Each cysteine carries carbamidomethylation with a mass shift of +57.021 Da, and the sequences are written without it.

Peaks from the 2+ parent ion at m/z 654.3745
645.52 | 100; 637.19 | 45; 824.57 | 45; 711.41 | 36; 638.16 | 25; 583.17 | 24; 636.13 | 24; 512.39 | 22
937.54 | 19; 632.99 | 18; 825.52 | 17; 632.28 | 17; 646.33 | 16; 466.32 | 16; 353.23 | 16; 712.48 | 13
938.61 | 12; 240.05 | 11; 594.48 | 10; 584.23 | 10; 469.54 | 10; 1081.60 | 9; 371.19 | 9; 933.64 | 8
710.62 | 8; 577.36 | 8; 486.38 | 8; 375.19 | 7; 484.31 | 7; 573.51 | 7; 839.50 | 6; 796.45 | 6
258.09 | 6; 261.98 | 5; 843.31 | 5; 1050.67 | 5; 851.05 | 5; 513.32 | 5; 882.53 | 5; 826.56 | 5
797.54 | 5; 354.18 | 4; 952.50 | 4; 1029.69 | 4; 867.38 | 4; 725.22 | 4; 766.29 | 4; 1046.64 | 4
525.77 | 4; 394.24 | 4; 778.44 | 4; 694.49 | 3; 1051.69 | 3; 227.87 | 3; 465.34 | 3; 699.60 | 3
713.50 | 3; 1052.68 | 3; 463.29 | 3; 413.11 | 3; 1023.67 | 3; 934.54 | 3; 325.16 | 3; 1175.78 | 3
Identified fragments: precursor-H2O^2 = 645.52; y7 = 824.57; y6 = 711.41; y5 or y10^2 = 583.17; y4 = 512.39; y8 = 937.54; y7 M+1 = 825.52; b4-H2O = 466.32; b3-H2O = 353.23; y6 M+1 = 712.48; y8 M+1 = 938.61; b2-H2O = 240.05; y8^2 = 469.54; b3 = 371.19; b8 = 933.64; y3 = 375.19; b4 = 484.31; b7 = 796.45; b2 = 258.09; y2 = 261.98; y9 = 1050.67; y4 M+1 = 513.32; b9-NH3 = 1029.69; b9 = 1046.64; b7-H2O = 778.44; y9 M+1 = 1051.69; b8 M+1 = 934.54
First choice: [Acetyl]-TNLLLQAHLSR - 0.70
Precursor neutral mass: 1306.734 Da

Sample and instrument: The sample was prepared from Homo sapiens. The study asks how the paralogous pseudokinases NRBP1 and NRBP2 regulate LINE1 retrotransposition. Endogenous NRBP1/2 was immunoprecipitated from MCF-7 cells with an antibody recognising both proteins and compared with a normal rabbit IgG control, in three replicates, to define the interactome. Conditions of this sample: strain: MCF-7; material: cells; extract: immunoprecipitate, in-gel trypsin digest. The peptides come from proteins digested with trypsin. Expect fragment mass errors of up to 0.5 m/z.